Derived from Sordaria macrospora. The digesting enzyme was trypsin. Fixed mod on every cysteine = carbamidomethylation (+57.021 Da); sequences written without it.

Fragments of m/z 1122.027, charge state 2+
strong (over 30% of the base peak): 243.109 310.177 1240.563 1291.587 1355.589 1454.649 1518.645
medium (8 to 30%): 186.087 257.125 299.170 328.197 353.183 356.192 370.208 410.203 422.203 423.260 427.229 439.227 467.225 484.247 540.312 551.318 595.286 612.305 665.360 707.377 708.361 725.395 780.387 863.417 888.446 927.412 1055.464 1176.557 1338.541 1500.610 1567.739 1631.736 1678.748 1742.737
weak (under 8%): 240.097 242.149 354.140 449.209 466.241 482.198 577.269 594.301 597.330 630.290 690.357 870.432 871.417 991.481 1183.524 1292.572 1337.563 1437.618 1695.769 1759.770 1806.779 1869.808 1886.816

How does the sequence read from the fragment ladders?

The 2+ precursor at m/z 1122.027 corresponds to a neutral mass of 2242.039 Da.

y ladder as read from the C-terminus, with water plus a proton (19.018) as the base:
y2 310.177: +291.159 = maybe K + Y; order not shown
y3 423.260: +113.083 = L/I
y4 551.318: +128.058 = Q
y5 665.360: +114.042 = N
y6 780.387: +115.027 = D
y7 927.412: +147.025 = M(+15.99)
y8 1055.464: +128.052 = Q
y9 1183.524: +128.060 = Q
y10 1240.563: +57.039 = G
y11 1355.589: +115.026 = maybe D
y12 1518.645: +163.056 = Y
y13 1631.736: +113.091 = L/I
Going from the last y ion to the whole peptide (MH+): 611.31 = residues not identified by this step

Series: b; read from: N-terminus; start: a proton (1.007):
b2 186.087: +185.080 = maybe A + N, or G + Q; order not shown
b3 243.109: +57.022 = G
b4 356.192: +113.083 = L/I
b5 484.247: +128.055 = Q
b6 612.305: +128.058 = Q
b7 725.395: +113.090 = L/I
b8 888.446: +163.051 = Y

Sequence with mass gaps: [gap 185.080]GLQQLY[gap 115.026]GQQM[+15.9949]DNQL[gap 291.159]. L is written for L/I.

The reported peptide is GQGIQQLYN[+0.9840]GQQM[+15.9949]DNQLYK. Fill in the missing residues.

GQ weighs 185.080, for the gap of 185.080.
N[+0.9840] weighs 115.027, for the gap of 115.026.
YK weighs 291.158, for the gap of 291.159.
The whole peptide comes to 2242.032 Da, against 2242.039 measured.

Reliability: high
Fragment annotation: 310.177 [y(2) +YK] | 423.260 [y(3) +L] | 551.318 [y(4) +Q] | 665.360 [y(5) +N] | 780.387 [y(6) +D] | 927.412 [y(7) +M[+15.9949]] | 1055.464 [y(8) +Q] | 1183.524 [y(9) +Q] | 1240.563 [y(10) +G] | 1355.589 [y(11) +N[+0.9840]] | 1518.645 [y(12) +Y] | 1631.736 [y(13) +L] | 1759.770 [y(14) +Q] | 186.087 [b(2) +GQ] | 243.109 [b(3) +G] | 356.192 [b(4) +I] | 484.247 [b(5) +Q] | 612.305 [b(6) +Q] | 725.395 [b(7) +L] | 888.446 [b(8) +Y] | 991.481 [y(8)-CH4SO] | 1176.557 [y(10)-CH4SO] | 1291.587 [y(11)-CH4SO] | 1337.563 [y(11)-H2O] | 1338.541 [y(11)-NH3] | 1454.649 [y(12)-CH4SO] | 1567.739 [y(13)-CH4SO] | 1742.737 [y(14)-NH3] | 466.241 [b(5)-H2O] | 467.225 [b(5)-NH3] | 594.301 [b(6)-H2O] | 595.286 [b(6)-NH3] | 707.377 [b(7)-H2O] | 708.361 [b(7)-NH3] | 870.432 [b(8)-H2O] | 871.417 [b(8)-NH3] | 328.197 [a(4)] | 242.149 [internal-IQ] | 257.125 [internal-QQ] | 299.170 [internal-QGI] | 370.208 [internal-IQQ] | 427.229 [internal-QGIQ]